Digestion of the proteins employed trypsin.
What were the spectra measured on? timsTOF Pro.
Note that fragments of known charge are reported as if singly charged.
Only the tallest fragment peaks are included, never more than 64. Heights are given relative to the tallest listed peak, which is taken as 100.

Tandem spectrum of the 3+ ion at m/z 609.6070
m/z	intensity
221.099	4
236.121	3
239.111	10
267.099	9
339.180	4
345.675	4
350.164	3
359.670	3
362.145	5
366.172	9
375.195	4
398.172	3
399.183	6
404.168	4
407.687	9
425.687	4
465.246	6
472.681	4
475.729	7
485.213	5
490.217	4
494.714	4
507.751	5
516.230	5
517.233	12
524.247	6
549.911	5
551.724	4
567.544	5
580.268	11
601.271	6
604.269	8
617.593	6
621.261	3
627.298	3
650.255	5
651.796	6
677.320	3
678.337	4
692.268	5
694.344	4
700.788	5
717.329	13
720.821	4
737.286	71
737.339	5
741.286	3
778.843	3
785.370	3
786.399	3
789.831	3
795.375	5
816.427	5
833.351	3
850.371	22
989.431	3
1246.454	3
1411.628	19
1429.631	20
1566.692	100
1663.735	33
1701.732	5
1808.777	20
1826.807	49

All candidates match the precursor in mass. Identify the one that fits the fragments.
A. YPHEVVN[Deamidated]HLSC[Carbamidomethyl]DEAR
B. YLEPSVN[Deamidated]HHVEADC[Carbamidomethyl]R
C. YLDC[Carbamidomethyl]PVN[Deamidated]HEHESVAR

Option A, YPHEVVN[Deamidated]HLSC[Carbamidomethyl]DEAR.

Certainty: strong
Fragment matches: 375.195 is y3, 425.687 is y7++, 465.246 is internal HEVV, 485.213 is y8-H2O++, 490.217 is y4, 551.724 is y9++, 601.271 is y10++, 650.255 is y5, 677.320 is internal PHEVVN[Deamidated], 737.286 is y6, 833.351 is y7-NH3, 850.371 is y7, 1411.628 is y12-H2O, 1429.631 is y12, 1566.692 is y13, 1663.735 is y14, 1826.807 is p